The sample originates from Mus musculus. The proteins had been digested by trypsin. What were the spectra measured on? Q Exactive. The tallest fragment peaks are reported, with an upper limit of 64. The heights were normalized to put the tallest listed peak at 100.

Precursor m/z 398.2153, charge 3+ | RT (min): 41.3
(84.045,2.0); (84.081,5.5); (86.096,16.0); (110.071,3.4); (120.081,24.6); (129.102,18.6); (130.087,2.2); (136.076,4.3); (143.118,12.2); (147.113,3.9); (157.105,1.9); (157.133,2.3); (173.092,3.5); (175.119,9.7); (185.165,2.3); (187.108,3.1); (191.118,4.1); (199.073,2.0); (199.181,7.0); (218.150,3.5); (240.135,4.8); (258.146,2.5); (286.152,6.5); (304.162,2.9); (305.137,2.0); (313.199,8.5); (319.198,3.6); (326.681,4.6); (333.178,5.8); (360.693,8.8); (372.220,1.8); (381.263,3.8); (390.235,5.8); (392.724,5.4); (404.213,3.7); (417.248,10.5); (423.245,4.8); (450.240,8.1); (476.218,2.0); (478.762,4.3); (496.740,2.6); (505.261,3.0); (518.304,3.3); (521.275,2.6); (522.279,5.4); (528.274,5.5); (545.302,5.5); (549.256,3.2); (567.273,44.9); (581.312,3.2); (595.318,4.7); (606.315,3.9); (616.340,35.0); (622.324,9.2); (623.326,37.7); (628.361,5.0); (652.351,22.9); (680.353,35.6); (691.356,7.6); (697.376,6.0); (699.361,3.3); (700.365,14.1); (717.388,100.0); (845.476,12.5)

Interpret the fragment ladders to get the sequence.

The precursor ion (m/z 398.2153, charge 3+) has a neutral mass of 1191.624 Da.

y ladder, read from the C-terminal end, beginning with water plus a proton (19.018):
y1 175.119: +156.101 = R
y2 304.162: +129.043 = E
y3 417.248: +113.086 = L/I
y4 545.302: +128.054 = Q
y5 616.340: +71.038 = A
y6 717.388: +101.048 = T
y7 845.476: +128.088 = K
From the last y ion to the whole peptide (MH+): 347.16 = a gap, left open

Combined: {347.16}KTAQLER. These steps give only the mass of each gap. L stands for leucine or isoleucine, which have the same mass.

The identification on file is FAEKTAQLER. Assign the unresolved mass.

FAE accounts for the 347.16 gap (calc. 347.148).
The whole peptide comes to 1191.625 Da, against 1191.624 measured.

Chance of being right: 99%
Peak annotations: 84.045: imm. E-H2O; 84.081: imm. K-NH3; 86.096: imm. L/I; 120.081: imm. F; 173.092: int(TA); 175.119: y1; 191.118: a2; 240.135: int(EK-H2O); 258.146: int(EK); 286.152: y2-H2O; 304.162: y2; 417.248: y3; 423.245: y7²⁺; 478.762: y8-H2O²⁺; 528.274: y4-NH3; 545.302: y4; 616.340: y5; 700.365: y6-NH3; 717.388: y6; 845.476: y7